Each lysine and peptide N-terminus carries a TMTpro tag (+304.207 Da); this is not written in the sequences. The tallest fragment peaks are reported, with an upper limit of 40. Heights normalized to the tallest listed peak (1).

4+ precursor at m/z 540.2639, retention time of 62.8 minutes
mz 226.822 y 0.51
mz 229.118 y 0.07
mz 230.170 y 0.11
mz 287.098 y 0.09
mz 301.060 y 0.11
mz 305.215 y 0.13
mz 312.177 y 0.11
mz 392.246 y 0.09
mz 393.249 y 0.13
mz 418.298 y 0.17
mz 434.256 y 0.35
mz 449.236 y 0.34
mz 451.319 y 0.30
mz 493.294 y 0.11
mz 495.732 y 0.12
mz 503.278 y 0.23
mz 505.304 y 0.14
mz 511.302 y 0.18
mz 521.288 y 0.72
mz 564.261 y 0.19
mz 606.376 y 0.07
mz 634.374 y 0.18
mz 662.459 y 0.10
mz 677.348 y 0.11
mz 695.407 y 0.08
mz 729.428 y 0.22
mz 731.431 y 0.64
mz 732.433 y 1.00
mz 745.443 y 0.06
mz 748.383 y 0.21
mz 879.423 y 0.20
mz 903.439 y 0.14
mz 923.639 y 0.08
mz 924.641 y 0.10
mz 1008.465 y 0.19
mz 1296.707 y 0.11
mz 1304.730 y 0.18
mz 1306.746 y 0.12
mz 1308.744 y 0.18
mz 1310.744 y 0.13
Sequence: ESLNGDMVEMAIDHHR
Estimated confidence: confident
Modifications: only the fixed ones
Formula: C83[13C]7H145N25[15N]2O30S2
Calculated monoisotopic mass: 2157.0268 Da
Mass error: -0.1 ppm
Intensity explained: 42%
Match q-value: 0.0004
Protein's organism: Bdellovibrio bacteriovorus
Stretches of unproven order: N4-V8, H15-R16
Explained peaks: 287.10 (int NGD), 305.22 (cleaved tag), 312.18 (y2), 434.26 (b1), 449.24 (y3), 493.29 (a2), 495.73 (y8-H2O^2), 503.28 (b2-H2O), 521.29 (b2), 564.26 (y4), 606.38 (a3), 634.37 (b3), 677.35 (y5), 748.38 (y6), 879.42 (y7), 903.44 (b6-NH3), 1008.47 (y8)

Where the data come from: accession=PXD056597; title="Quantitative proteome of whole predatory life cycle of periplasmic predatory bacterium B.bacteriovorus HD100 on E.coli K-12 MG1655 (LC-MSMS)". The sample under study is from Bdellovibrio bacteriovorus HD100. Recorded for this sample: strain: HD100 and K-12 MG1655; material: cell pellet; genotype: wild type; medium: Ca/HEPES buffer. Proteolytic enzyme: trypsin. Measurements were performed with Orbitrap Fusion Lumos as the instrument.